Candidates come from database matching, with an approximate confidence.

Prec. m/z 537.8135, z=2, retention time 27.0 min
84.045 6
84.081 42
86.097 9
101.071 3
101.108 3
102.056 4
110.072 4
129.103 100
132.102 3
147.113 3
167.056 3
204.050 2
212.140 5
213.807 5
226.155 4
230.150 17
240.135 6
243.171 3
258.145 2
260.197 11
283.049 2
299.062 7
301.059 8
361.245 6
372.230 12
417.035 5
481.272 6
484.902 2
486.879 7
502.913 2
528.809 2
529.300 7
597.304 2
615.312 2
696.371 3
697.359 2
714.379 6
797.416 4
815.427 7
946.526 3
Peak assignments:
132.102  y1 +L
260.197  y2 +K
361.245  y3 +T
946.526  y8
258.145  b2 +KE
615.312  b5 +QQT
714.379  b6 +V
815.427  b7 +T
243.171  y2-NH3
240.135  b2-H2O
597.304  b5-H2O
696.371  b6-H2O
697.359  b6-NH3
797.416  b7-H2O
101.108  a1
230.150  a2
528.809  precursor-H2O++
529.300  precursor-NH3++
84.045  imm E-H2O
84.081  imm K-NH3
86.097  imm L/I
101.071  imm Q
102.056  imm E
Peptide: KEQQTVTKL
Certainty: secure
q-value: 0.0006
From protein: Uveal autoantigen with coiled-coil domains and ankyrin repeats (UACA, Q9BZF9)
Protein positions: 1144-1152
Protein's organism: Homo sapiens

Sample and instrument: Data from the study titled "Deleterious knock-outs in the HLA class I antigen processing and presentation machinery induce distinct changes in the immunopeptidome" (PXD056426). The biological source of the sample is Homo sapiens. Sample conditions: strain: HAP1; material: cultured cells; extract: HLA class I immunopeptides (W6/32 immunoprecipitation). Sample preparation did not include digestion with a protease. The instrument in this experiment was Q Exactive HF; ions were fragmented by HCD.